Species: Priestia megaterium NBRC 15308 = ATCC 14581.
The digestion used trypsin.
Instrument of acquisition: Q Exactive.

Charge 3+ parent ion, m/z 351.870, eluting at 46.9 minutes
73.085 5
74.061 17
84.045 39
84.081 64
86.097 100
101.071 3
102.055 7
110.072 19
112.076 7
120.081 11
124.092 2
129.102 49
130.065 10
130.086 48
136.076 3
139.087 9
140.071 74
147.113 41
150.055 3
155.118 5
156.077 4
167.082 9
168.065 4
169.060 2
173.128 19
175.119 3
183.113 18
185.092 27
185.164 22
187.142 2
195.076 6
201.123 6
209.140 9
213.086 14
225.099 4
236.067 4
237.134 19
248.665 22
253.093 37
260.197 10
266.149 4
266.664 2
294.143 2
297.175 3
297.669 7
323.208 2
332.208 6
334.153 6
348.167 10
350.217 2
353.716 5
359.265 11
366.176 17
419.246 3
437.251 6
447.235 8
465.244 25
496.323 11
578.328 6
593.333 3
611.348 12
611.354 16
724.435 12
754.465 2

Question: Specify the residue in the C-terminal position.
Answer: K = lysine.

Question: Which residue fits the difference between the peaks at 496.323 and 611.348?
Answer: Gap 115.025: aspartate (D), residue mass 115.027.

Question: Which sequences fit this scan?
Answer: ETVLDHVLK
Est. probability: 0.99

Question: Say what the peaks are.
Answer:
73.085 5 n/a
74.061 17 y1^2
84.045 39 imm. E-H2O
84.081 64 imm. K-NH3
86.097 100 imm. L/I
101.071 3 n/a
102.055 7 a1
110.072 19 imm. H
112.076 7 n/a
120.081 11 n/a
124.092 2 n/a
129.102 49 y1-H2O
130.065 10 n/a
130.086 48 y1-NH3
136.076 3 n/a
139.087 9 n/a
140.071 74 n/a
147.113 41 y1
150.055 3 n/a
155.118 5 n/a
156.077 4 n/a
167.082 9 n/a
168.065 4 n/a
169.060 2 n/a
173.128 19 n/a
175.119 3 n/a
183.113 18 n/a
185.092 27 n/a
185.164 22 n/a
187.142 2 n/a
195.076 6 n/a
201.123 6 n/a
209.140 9 n/a
213.086 14 b2-H2O
225.099 4 n/a
236.067 4 n/a
237.134 19 n/a
248.665 22 y4^2
253.093 37 n/a
260.197 10 y2
266.149 4 n/a
266.664 2 n/a
294.143 2 n/a
297.175 3 y5-H2O^2
297.669 7 y5-NH3^2
323.208 2 n/a
332.208 6 n/a
334.153 6 n/a
348.167 10 n/a
350.217 2 int HVL
353.716 5 y6-H2O^2
359.265 11 y3
366.176 17 int LDH
419.246 3 n/a
437.251 6 n/a
447.235 8 n/a
465.244 25 int VLDH
496.323 11 y4
578.328 6 n/a
593.333 3 n/a
611.348 12 y5
611.354 16 n/a
724.435 12 y6
754.465 2 n/a

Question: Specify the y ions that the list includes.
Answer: y1, y2, y3, y4, y5 and y6.

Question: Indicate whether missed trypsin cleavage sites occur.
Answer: None.

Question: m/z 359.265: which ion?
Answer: The signal at m/z 359.265 is annotated y3: the last 3 residues (VLK), charge 1+.